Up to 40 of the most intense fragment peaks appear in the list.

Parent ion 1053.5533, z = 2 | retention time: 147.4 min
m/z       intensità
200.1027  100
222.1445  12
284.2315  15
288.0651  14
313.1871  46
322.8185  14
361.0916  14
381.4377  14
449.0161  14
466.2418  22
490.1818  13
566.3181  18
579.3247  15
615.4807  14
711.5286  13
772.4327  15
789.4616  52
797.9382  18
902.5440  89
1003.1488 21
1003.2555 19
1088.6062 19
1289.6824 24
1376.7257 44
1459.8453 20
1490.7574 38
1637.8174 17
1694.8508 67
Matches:
1) AQIVGFNSSNADLPILYQR (very strong)
Bonds covered: 12 of 18
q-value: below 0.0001
Source protein: Predicted 3'-5' exonuclease PolB-like domain-containing protein (CT1692, Q8KBU0)
Location: 112-130
Ions assigned: 200.1027 -> b2+, 313.1871 -> b3+, 466.2418 -> y3+, 579.3247 -> y4+, 772.4327 -> y6-NH3+, 789.4616 -> y6+, 902.5440 -> y7+, 1088.6062 -> y9+, 1289.6824 -> y11+, 1376.7257 -> y12+, 1490.7574 -> y13+, 1637.8174 -> y14+, 1694.8508 -> y15+

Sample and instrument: Sampled organism(s): Chlorobaculum tepidum TLS. Digestion of the proteins employed trypsin. Which fragmentation method? HCD.